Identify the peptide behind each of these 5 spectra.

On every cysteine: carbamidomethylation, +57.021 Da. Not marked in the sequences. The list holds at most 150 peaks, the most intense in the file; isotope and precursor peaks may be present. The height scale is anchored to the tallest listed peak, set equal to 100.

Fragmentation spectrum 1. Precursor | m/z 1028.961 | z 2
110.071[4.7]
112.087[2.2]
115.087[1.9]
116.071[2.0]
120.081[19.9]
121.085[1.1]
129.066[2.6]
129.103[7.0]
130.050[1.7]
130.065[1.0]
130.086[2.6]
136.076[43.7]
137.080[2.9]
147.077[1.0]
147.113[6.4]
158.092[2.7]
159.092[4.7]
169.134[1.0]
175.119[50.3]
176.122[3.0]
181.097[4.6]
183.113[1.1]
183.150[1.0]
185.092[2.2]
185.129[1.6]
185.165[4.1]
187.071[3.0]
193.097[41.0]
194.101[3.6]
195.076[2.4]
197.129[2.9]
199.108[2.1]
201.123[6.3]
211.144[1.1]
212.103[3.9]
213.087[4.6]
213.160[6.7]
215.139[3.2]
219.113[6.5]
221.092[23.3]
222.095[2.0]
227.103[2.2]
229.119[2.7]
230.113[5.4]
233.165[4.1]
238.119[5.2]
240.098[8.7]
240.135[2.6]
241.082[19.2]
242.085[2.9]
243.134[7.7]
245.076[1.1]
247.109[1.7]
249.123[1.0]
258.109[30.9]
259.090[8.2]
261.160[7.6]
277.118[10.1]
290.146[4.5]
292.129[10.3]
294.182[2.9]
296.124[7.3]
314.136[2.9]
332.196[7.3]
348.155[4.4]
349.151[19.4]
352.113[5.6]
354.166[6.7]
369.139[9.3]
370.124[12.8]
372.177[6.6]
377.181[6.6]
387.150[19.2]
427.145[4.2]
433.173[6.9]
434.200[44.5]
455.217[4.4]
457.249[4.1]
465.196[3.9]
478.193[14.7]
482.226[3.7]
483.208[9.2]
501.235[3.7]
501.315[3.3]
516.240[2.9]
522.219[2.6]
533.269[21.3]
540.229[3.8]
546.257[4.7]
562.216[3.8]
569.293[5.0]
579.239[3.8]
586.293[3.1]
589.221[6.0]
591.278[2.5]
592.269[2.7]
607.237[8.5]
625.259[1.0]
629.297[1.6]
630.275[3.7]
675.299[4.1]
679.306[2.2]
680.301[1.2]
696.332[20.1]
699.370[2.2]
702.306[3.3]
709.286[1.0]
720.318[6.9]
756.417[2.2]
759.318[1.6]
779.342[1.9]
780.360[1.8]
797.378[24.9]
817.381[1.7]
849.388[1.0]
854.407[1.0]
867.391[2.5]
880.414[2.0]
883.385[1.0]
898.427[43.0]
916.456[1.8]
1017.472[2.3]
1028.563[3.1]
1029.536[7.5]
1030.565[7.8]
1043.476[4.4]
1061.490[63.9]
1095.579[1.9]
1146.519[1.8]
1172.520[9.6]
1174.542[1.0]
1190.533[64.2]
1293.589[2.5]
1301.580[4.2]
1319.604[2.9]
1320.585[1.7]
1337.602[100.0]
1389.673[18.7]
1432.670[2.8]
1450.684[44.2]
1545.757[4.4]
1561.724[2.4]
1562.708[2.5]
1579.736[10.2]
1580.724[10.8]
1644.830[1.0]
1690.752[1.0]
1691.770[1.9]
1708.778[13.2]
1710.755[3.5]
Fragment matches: 175.12: y1; 290.15: y2; 377.18: y3; 434.20: y4; 533.27: y5; 696.33: y6; 797.38: y7; 898.43: y8; 1061.49: y9; 1190.53: y10; 1337.60: y11; 1450.68: y12; 1579.74: y13; 1708.78: y14; 221.09: b2; 349.15: b3; 478.19: b4; 607.24: b5; 720.32: b6; 867.39: b7; 158.09: y1-NH3; 516.24: y5-NH3; 679.31: y6-NH3; 780.36: y7-NH3; 880.41: y8-H2O; 1043.48: y9-H2O; 1172.52: y10-H2O; 1320.59: y11-NH3; 1432.67: y12-H2O; 1561.72: y13-H2O; 1562.71: y13-NH3; 1690.75: y14-H2O; 589.22: b5-H2O; 702.31: b6-H2O; 193.10: a2; 579.24: a5; 215.14: int(EL-CO); 230.11: int(QE-CO); 233.17: int(LF-CO); 240.10: int(QE-H2O); 243.13: int(EL); 249.12: int(FE-CO); 258.11: int(QE); 261.16: int(LF); 277.12: int(FE); 292.13: int(YQ); 354.17: int(EEL-H2O); 369.14: int(QEE-H2O); 372.18: int(EEL); 387.15: int(QEE); 112.09: immonium R-NH3; 120.08: immonium F; 136.08: immonium Y; 121.09: immonium F+i; 137.08: immonium Y+i; 176.12: y1+i; 194.10: a2+i; 222.10: b2+i; 1691.77: y14-H2O+i
Putative peptide: GYQEELFEYTTYVGSDR
Assignment confidence: near certain
PTMs: none

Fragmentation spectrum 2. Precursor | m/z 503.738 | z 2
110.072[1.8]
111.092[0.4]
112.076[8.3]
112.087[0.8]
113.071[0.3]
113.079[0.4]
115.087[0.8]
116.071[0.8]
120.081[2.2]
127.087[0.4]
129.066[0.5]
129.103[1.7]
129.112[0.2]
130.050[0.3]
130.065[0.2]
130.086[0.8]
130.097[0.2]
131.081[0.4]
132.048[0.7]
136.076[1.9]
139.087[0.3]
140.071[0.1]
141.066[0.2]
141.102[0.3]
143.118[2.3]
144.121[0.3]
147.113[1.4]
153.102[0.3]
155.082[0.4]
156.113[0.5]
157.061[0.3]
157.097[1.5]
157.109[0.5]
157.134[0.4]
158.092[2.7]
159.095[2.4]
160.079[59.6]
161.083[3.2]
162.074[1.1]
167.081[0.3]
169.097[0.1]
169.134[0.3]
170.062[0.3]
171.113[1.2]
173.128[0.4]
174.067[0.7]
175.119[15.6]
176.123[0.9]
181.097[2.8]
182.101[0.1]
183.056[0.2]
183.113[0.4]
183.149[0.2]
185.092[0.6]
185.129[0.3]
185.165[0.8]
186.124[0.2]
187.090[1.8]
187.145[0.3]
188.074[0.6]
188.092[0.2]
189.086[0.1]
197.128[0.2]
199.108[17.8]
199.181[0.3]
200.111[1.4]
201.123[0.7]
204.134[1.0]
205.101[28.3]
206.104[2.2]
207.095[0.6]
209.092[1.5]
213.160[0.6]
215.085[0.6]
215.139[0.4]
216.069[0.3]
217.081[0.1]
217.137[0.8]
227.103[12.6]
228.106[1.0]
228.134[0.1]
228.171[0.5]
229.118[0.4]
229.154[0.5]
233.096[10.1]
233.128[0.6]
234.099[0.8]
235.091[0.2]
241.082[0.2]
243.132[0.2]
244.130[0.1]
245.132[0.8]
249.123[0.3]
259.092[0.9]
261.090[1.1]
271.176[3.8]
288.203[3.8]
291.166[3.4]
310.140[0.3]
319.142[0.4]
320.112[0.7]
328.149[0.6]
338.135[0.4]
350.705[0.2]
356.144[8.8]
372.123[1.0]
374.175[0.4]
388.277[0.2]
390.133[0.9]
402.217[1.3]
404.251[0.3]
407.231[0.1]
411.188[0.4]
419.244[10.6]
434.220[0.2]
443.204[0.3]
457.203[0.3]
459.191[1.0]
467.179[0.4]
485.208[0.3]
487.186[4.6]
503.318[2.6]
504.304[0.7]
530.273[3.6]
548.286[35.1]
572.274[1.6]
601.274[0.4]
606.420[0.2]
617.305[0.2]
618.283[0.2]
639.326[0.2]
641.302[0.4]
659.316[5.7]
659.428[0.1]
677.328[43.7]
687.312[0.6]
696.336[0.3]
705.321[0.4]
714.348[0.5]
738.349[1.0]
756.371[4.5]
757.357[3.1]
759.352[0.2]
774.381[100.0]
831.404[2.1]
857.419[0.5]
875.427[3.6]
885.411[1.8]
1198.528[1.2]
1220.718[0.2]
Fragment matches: 175.12: y1; 288.20: y2; 419.24: y3; 548.29: y4; 677.33: y5; 774.38: y6; 875.43: y7; 233.10: b2; 459.19: b4; 157.11: y1-H2O; 158.09: y1-NH3; 271.18: y2-NH3; 402.22: y3-NH3; 530.27: y4-H2O; 659.32: y5-H2O; 756.37: y6-H2O; 757.36: y6-NH3; 857.42: y7-H2O; 215.09: b2-H2O; 205.10: a2; 171.11: int(TP-CO); 181.10: int(TP-H2O); 199.11: int(TP); 209.09: int(PE-H2O); 217.14: int(ML-CO); 227.10: int(PE); 241.08: int(EE-H2O); 245.13: int(ML); 259.09: int(EE); 261.09: int(EM); 310.14: int(TPE-H2O); 328.15: int(TPE); 338.14: int(PEE-H2O); 356.14: int(PEE); 372.12: int(EEM-H2O); 374.18: int(EML); 390.13: int(EEM); 487.19: int(PEEM); 112.09: immonium R-NH3; 129.11: immonium R; 176.12: y1+i; 182.10: int(TP-H2O)+i; 200.11: int(TP)+i; 206.10: a2+i; 228.11: int(PE)+i; 234.10: b2+i
Putative peptide: MTPEEMLR
Assignment confidence: near certain
PTMs: none

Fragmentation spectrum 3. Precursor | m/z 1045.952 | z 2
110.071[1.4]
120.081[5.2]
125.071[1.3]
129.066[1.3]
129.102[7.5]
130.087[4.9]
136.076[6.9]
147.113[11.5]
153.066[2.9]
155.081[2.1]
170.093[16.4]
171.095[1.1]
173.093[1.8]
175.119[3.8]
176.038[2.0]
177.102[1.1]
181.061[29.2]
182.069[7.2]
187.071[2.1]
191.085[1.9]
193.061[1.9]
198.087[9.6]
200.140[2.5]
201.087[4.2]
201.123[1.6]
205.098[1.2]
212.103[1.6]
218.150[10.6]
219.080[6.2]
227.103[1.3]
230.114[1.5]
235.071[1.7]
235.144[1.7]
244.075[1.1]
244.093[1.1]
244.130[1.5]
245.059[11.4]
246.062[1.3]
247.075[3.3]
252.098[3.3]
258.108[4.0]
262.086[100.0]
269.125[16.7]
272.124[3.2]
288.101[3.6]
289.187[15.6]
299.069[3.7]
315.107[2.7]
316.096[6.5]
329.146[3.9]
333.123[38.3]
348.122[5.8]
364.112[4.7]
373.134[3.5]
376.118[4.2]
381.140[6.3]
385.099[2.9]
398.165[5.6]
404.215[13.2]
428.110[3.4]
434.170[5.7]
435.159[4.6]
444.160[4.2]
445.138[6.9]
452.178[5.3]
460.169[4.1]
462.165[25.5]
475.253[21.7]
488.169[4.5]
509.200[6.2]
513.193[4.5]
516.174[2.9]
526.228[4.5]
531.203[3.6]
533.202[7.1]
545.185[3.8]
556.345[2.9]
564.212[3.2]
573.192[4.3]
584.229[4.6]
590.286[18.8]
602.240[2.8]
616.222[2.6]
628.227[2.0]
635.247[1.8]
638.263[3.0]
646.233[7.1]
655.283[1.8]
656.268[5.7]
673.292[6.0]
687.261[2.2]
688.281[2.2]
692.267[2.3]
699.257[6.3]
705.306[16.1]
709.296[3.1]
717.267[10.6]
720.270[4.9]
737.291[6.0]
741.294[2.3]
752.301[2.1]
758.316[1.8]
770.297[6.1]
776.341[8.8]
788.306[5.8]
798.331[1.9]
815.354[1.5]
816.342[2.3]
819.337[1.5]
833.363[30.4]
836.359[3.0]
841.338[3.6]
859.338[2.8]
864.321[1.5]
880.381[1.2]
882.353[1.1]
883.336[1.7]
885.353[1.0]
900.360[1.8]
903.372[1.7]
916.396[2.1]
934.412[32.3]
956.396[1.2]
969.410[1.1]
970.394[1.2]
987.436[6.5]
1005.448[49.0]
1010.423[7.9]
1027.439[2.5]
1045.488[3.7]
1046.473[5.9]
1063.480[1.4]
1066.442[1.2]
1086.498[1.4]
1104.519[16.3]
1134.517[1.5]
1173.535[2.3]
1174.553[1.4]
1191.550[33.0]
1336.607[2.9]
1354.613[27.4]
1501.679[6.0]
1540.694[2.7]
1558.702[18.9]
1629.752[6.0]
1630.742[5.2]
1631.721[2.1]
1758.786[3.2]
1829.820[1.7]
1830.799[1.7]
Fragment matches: 147.11: y1; 218.15: y2; 289.19: y3; 404.22: y4; 475.25: y5; 705.31: y7; 776.34: y8; 833.36: y9; 934.41: y10; 1005.45: y11; 1104.52: y12; 1191.55: y13; 1354.61: y14; 1501.68: y15; 1558.70: y16; 1629.75: y17; 1758.79: y18; 1829.82: y19; 262.09: b2; 333.12: b3; 462.17: b4; 533.20: b5; 737.29: b7; 900.36: b8; 129.10: y1-H2O; 130.09: y1-NH3; 200.14: y2-H2O; 201.12: y2-NH3; 688.28: y7-NH3; 815.35: y9-H2O; 816.34: y9-NH3; 916.40: y10-H2O; 987.44: y11-H2O; 1086.50: y12-H2O; 1173.54: y13-H2O; 1336.61: y14-H2O; 1540.69: y16-H2O; 198.09: b2-CH4SO; 244.08: b2-H2O; 245.06: b2-NH3; 269.13: b3-CH4SO; 316.10: b3-NH3; 398.17: b4-CH4SO; 445.14: b4-NH3; 516.17: b5-NH3; 526.23: b6-CH4SO; 573.19: b6-NH3; 673.29: b7-CH4SO; 720.27: b7-NH3; 836.36: b8-CH4SO; 882.35: b8-H2O; 883.34: b8-NH3; 434.17: a4; 709.30: a7; 129.07: int(AG); 155.08: int(AT-H2O); 173.09: int(AT); 177.10: int(GF-CO); 187.07: int(AD); 191.09: int(M(+15.99)A-CO); 201.09: int(AE); 205.10: int(GF); 212.10: int(ATG-H2O); 219.08: int(M(+15.99)A); 230.11: int(ATG); 244.09: int(GAD); 258.11: int(EAG); 272.12: int(AEA); 329.15: int(AEAG); 348.12: int(M(+15.99)AE); 373.13: int(ADDA); 120.08: immonium F; 136.08: immonium Y; 246.06: b2-NH3+i; 1630.74: y17+i
Putative peptide: NM(+15.99)AEAGFYSVATGADDADAAK
Assignment confidence: near certain
PTMs: oxidation on M2
Source protein: Baculoviral IAP repeat-containing protein 5 (LOC118264778, A0A2H1V1N5)
Organism: Spodoptera frugiperda

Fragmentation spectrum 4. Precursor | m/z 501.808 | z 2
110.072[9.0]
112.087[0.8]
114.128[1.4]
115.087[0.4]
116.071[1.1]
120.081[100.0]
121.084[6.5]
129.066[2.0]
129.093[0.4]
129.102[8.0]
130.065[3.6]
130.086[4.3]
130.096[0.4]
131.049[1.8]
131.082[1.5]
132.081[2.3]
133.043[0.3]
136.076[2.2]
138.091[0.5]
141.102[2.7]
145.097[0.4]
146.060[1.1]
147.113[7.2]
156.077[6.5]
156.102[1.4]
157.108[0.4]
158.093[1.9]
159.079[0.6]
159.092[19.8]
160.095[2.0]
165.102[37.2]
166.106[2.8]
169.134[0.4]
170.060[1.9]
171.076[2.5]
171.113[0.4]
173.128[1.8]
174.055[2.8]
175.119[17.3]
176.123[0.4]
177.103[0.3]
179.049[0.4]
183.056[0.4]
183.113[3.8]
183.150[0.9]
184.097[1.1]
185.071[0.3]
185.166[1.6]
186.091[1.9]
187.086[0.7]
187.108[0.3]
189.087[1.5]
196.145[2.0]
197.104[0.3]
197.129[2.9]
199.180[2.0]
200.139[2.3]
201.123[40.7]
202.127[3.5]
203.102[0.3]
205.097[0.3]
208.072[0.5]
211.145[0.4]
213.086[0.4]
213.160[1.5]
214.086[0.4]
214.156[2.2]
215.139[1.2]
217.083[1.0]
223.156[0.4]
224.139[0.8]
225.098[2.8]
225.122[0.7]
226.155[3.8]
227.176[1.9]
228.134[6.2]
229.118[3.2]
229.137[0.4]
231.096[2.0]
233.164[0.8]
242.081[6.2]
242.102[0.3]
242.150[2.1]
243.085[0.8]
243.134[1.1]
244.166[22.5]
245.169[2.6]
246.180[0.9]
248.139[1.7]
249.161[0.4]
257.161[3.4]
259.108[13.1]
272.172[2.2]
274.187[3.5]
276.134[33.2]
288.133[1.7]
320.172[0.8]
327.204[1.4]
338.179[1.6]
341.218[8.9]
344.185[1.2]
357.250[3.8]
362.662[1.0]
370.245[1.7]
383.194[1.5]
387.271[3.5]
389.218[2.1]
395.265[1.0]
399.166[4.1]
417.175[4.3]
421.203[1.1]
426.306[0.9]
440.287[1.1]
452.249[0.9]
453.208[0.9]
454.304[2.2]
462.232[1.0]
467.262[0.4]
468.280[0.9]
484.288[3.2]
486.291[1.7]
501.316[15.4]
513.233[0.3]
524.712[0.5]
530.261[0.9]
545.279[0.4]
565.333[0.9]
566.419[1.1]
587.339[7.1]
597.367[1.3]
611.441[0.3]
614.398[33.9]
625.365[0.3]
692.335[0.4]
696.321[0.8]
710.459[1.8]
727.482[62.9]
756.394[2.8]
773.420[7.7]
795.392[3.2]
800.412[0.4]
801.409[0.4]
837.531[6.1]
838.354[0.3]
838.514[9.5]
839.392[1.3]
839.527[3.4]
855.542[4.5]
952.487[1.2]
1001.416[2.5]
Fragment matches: 175.12: y1; 274.19: y2; 387.27: y3; 614.40: y5; 727.48: y6; 855.54: y7; 276.13: b2; 389.22: b3; 157.11: y1-H2O; 158.09: y1-NH3; 257.16: y2-NH3; 370.25: y3-NH3; 597.37: y5-NH3; 710.46: y6-NH3; 838.51: y7-NH3; 259.11: b2-NH3; 484.29: b4-H2O; 248.14: a2; 185.17: int(LV-CO); 199.18: int(IL-CO); 200.14: int(LN-CO); 213.16: int(LV); 214.16: int(QI-CO); 227.18: int(IL); 228.13: int(LN); 242.15: int(QI); 327.20: int(NLV); 341.22: int(ILN); 440.29: int(LNLV); 454.30: int(ILNL); 112.09: immonium R-NH3; 120.08: immonium F; 121.08: immonium F+i; 176.12: y1+i; 229.14: int(LN)+i
Putative peptide: FQILNLVR
Assignment confidence: near certain
PTMs: none

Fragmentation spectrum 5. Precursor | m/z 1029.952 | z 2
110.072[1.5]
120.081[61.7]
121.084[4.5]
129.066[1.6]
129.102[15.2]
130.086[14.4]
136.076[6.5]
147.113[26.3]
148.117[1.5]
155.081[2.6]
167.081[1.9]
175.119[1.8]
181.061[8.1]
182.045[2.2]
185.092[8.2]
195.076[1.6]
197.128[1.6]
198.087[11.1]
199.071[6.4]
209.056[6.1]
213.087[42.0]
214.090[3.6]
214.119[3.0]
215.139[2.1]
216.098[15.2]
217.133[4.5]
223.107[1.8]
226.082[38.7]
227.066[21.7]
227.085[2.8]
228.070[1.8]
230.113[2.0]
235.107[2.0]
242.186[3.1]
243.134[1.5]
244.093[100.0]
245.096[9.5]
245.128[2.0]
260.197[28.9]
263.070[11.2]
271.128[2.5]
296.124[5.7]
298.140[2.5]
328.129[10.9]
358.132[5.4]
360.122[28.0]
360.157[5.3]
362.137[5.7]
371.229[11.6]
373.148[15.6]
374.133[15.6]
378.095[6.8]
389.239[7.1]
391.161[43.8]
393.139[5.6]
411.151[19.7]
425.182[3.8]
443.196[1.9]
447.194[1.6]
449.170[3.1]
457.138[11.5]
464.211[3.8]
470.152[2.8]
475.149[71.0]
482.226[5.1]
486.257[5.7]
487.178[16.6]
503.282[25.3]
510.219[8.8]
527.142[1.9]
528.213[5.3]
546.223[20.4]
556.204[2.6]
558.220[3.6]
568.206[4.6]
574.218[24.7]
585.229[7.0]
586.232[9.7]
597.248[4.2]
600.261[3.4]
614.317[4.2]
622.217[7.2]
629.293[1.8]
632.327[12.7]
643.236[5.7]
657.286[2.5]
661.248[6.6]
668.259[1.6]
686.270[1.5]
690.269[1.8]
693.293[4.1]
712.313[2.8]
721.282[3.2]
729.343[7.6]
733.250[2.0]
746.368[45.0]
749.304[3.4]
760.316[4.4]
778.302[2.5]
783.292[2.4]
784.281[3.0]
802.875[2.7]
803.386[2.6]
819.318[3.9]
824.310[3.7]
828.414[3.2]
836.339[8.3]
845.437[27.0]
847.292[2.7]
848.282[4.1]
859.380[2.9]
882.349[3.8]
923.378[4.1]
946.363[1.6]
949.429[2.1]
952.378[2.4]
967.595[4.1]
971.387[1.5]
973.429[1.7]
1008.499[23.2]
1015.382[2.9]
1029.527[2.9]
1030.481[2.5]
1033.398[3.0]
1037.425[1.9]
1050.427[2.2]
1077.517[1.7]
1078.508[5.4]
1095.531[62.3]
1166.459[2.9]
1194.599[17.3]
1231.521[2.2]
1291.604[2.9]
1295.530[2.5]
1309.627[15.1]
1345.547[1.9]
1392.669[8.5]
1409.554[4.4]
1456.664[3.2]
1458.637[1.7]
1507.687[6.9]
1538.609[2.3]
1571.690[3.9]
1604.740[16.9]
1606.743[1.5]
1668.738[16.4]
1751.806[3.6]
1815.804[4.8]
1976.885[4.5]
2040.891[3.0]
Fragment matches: 147.11: y1; 260.20: y2; 389.24: y3; 503.28: y4; 632.33: y5; 746.37: y6; 845.44: y7; 1008.50: y8; 1095.53: y9; 1194.60: y10; 1309.63: y11; 1456.66: y12; 1571.69: y13; 1668.74: y14; 1815.80: y15; 244.09: b2; 391.16: b3; 129.10: y1-H2O; 130.09: y1-NH3; 242.19: y2-H2O; 371.23: y3-H2O; 486.26: y4-NH3; 614.32: y5-H2O; 729.34: y6-NH3; 828.41: y7-NH3; 1077.52: y9-H2O; 1078.51: y9-NH3; 1392.67: y12-CH4SO; 1507.69: y13-CH4SO; 1604.74: y14-CH4SO; 1751.81: y15-CH4SO; 226.08: b2-H2O; 227.07: b2-NH3; 373.15: b3-H2O; 374.13: b3-NH3; 585.23: b5-H2O; 733.25: b6-NH3; 847.29: b7-H2O; 848.28: b7-NH3; 946.36: b8-H2O; 1033.40: b9-H2O; 1295.53: b11-H2O; 1409.55: b12-H2O; 1538.61: b13-H2O; 216.10: a2; 185.09: int(PD-CO); 213.09: int(PD); 214.12: int(VN); 215.14: int(EI-CO); 217.13: int(FP-CO); 243.13: int(EI); 245.13: int(FP); 263.07: int(DM(+15.99)); 360.12: int(PDM(+15.99)); 360.16: int(DFP); 362.14: int(M(+15.99)DV); 378.10: int(DM(+15.99)D); 449.17: int(M(+15.99)DVS); 464.21: int(SYVN); 475.15: int(PDM(+15.99)D); 487.18: int(NENE); 574.22: int(PDM(+15.99)DV); 661.25: int(PDM(+15.99)DVS); 120.08: immonium F; 136.08: immonium Y; 121.08: immonium F+i; 148.12: y1+i; 214.09: int(PD)+i; 227.09: b2-H2O+i; 228.07: b2-NH3+i; 245.10: b2+i
Putative peptide: QDFPDM(+15.99)DVSYVNENEIK
Assignment confidence: near certain
PTMs: oxidation on M6
Source protein: Protein PBDC1 (LOC118276168, A0A2H1WUN4)
Organism: Spodoptera frugiperda

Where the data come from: Species listed for the study: Spodoptera frugiperda and Trichoplusia ni. The digestion used trypsin. The peak lists were processed by MaxQuant, which moves fragments of known charge to their 1+ m/z.